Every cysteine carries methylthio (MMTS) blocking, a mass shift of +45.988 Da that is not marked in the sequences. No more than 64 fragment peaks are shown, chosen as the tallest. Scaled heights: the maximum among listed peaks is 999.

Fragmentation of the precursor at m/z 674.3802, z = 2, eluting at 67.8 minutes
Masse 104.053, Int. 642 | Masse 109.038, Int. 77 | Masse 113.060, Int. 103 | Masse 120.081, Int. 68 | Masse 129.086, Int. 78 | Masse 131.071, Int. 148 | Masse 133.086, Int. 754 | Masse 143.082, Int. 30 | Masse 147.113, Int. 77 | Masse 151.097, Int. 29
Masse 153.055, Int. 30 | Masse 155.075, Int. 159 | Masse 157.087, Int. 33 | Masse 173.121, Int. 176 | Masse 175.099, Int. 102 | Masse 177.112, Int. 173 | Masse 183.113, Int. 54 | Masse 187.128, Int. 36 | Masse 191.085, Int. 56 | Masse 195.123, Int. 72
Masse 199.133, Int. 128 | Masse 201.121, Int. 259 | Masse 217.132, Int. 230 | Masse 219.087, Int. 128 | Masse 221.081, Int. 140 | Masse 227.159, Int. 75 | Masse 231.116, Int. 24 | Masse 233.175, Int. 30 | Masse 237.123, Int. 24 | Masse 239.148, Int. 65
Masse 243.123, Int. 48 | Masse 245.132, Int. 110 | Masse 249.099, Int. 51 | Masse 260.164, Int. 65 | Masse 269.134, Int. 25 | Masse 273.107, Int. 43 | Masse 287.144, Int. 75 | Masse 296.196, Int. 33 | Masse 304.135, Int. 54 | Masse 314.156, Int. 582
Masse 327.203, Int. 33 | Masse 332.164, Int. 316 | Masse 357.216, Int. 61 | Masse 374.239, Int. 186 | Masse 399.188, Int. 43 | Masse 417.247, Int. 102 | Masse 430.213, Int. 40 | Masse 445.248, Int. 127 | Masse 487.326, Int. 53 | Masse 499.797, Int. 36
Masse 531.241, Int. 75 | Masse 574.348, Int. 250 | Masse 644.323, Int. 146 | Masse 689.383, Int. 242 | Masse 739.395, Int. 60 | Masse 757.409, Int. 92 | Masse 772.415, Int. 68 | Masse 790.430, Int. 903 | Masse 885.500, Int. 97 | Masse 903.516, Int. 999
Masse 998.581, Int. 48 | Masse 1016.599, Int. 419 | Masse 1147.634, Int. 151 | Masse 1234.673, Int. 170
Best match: LSMLLTDSLNIK (confidence 99%)
Chemical formula: C59H106N14O19S | Bonds covered: 9 of 11 | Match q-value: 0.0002 | Precursor neutral mass: 1346.746 Da | Order not shown by the fragments: D7-S8, N10-I11
Marked peaks:
104.05  M immonium
147.11  y1
183.11  b2-H2O
201.12  b2
245.13  int(ML)
314.16  b3-H2O
332.16  b3
357.22  y3-NH3
374.24  y3
445.25  b4
487.33  y4
499.80  y9-H2O++
689.38  y6
772.42  y7-H2O
790.43  y7
885.50  y8-H2O
903.52  y8
998.58  y9-H2O
1016.60  y9
1147.63  y10
1234.67  y11

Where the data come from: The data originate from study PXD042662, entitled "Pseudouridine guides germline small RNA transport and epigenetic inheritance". Sample from Arabidopsis thaliana. Digestion of the proteins employed trypsin. For these measurements the instrument was Orbitrap Exploris 480.